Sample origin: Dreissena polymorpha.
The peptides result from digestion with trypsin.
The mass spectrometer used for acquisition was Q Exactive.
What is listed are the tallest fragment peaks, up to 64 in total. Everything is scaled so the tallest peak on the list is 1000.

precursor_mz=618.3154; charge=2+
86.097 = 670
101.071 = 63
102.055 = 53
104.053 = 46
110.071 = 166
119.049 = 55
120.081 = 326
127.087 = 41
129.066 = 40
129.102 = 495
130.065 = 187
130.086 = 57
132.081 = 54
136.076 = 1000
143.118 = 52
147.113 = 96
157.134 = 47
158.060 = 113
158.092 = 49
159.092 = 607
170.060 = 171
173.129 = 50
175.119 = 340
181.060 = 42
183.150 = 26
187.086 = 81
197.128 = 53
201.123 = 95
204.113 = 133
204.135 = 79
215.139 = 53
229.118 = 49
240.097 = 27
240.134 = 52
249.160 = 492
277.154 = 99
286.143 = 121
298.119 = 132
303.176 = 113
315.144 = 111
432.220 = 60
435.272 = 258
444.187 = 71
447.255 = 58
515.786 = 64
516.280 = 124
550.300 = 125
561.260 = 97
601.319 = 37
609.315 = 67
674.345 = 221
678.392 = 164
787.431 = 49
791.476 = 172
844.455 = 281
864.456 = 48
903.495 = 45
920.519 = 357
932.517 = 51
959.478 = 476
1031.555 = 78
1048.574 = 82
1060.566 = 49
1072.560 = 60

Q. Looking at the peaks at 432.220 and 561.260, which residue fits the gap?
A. The match is glutamate (E): gap 129.040, residue mass 129.043.

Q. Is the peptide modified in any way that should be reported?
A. Nope.

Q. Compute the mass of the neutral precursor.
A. 1234.616 Da, found by subtracting 1.00728 from the m/z and multiplying the difference by 2.

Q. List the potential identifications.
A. YLDGLLEEQR [very high]

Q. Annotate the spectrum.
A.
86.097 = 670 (immonium L/I)
101.071 = 63 (immonium Q)
102.055 = 53 (immonium E)
104.053 = 46 (none)
110.071 = 166 (none)
119.049 = 55 (none)
120.081 = 326 (none)
127.087 = 41 (none)
129.066 = 40 (none)
129.102 = 495 (none)
130.065 = 187 (none)
130.086 = 57 (none)
132.081 = 54 (none)
136.076 = 1000 (immonium Y)
143.118 = 52 (none)
147.113 = 96 (none)
157.134 = 47 (none)
158.060 = 113 (none)
158.092 = 49 (y1-NH3)
159.092 = 607 (none)
170.060 = 171 (none)
173.129 = 50 (none)
175.119 = 340 (y1)
181.060 = 42 (none)
183.150 = 26 (none)
187.086 = 81 (none)
197.128 = 53 (none)
201.123 = 95 (internal-LD-CO)
204.113 = 133 (none)
204.135 = 79 (none)
215.139 = 53 (none)
229.118 = 49 (internal-LD)
240.097 = 27 (none)
240.134 = 52 (none)
249.160 = 492 (a2)
277.154 = 99 (b2)
286.143 = 121 (none)
298.119 = 132 (none)
303.176 = 113 (y2)
315.144 = 111 (none)
432.220 = 60 (y3)
435.272 = 258 (none)
444.187 = 71 (none)
447.255 = 58 (none)
515.786 = 64 (none)
516.280 = 124 (none)
550.300 = 125 (none)
561.260 = 97 (y4)
601.319 = 37 (none)
609.315 = 67 (p-H2O^2)
674.345 = 221 (y5)
678.392 = 164 (none)
787.431 = 49 (y6)
791.476 = 172 (none)
844.455 = 281 (y7)
864.456 = 48 (none)
903.495 = 45 (none)
920.519 = 357 (none)
932.517 = 51 (none)
959.478 = 476 (y8)
1031.555 = 78 (none)
1048.574 = 82 (none)
1060.566 = 49 (none)
1072.560 = 60 (y9)

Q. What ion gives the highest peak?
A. m/z 136.076 represents immonium Y, namely the immonium ion of tyrosine.

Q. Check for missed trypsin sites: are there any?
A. No missed cleavages.